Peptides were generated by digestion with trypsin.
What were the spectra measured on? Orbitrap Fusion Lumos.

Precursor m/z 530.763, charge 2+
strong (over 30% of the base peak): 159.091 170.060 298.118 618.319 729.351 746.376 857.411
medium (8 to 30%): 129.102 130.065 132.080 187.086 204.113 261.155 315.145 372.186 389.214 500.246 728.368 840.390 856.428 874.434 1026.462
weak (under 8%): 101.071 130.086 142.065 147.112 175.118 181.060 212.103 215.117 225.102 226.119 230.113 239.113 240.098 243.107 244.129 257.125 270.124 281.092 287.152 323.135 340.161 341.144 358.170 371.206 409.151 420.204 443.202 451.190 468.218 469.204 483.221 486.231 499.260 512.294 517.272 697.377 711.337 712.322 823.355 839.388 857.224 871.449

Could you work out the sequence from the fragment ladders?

Neutral mass 1059.511 Da (precursor m/z 530.763, 2+).

The y series is read from the C-terminus and starts from water plus a proton (19.018):
y1 147.112: +128.094 = K
y2 261.155: +114.043 = N
y3 389.214: +128.059 = Q
y4 517.272: +128.058 = Q
y5 618.319: +101.047 = T
y6 746.376: +128.057 = Q
y7 874.434: +128.058 = Q
The last y ion falls 186.08 short of MH+, which corresponds to W

b ions read from the N-terminal end; the starting point is a proton (1.007):
b2 315.145: +314.138 = a gap that may be Q + W (this step gives no order)
b3 443.202: +128.057 = Q

The matched peptide is WQQTQQNK, calculated mass 1059.510 Da.

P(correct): 0.99
Ions assigned: 101.071 (immonium Q) | 129.102 (y1-H2O) | 130.086 (y1-NH3) | 147.112 (y1) | 159.091 (immonium W) | 212.103 (int(QT-H2O)) | 230.113 (int(QT)) | 243.107 (int(QN)) | 244.129 (y2-NH3) | 257.125 (int(QQ)) | 261.155 (y2) | 287.152 (a2) | 298.118 (b2-NH3) | 315.145 (b2) | 340.161 (int(QQT-H2O)) | 358.170 (int(QQT)) | 371.206 (y3-H2O) | 372.186 (y3-NH3) | 389.214 (y3) | 443.202 (b3) | 486.231 (int(QQTQ)) | 499.260 (y4-H2O) | 500.246 (y4-NH3) | 517.272 (y4) | 618.319 (y5) | 728.368 (y6-H2O) | 729.351 (y6-NH3) | 746.376 (y6) | 856.428 (y7-H2O) | 857.411 (y7-NH3) | 874.434 (y7)